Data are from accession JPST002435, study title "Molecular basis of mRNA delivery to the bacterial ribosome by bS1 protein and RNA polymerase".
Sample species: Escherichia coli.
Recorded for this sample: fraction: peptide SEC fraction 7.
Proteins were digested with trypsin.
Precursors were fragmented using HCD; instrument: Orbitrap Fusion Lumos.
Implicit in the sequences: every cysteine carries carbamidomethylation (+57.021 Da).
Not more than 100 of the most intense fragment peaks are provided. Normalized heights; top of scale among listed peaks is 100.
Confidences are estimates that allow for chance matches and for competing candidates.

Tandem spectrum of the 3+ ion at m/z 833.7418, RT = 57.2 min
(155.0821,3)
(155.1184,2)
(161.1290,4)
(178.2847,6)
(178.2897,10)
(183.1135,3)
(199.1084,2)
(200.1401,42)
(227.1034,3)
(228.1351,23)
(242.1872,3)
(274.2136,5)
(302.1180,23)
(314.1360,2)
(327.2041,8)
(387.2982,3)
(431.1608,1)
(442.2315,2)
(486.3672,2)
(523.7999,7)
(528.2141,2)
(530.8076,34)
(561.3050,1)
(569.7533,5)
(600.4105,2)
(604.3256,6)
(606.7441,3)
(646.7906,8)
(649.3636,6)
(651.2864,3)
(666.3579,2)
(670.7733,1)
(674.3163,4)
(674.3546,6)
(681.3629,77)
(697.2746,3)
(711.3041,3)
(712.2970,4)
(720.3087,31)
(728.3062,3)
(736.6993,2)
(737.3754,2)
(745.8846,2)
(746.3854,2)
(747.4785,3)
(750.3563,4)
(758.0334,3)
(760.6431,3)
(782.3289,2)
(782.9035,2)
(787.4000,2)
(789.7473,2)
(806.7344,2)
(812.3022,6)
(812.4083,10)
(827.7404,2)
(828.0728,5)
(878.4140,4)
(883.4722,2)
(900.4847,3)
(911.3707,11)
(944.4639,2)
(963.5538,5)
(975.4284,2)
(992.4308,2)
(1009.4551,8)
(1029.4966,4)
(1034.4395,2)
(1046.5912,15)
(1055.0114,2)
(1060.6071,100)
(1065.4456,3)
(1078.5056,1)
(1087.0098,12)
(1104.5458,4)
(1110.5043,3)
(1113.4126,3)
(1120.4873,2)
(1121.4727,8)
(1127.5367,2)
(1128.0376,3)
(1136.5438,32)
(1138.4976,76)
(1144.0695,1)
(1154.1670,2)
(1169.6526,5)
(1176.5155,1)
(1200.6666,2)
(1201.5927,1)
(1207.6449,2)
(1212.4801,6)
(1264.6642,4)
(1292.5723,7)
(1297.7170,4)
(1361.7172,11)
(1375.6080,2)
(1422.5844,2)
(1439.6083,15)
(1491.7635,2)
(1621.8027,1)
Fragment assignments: nothing assigned
Top candidate: no peptide assigned
Measured neutral mass: 2498.204 Da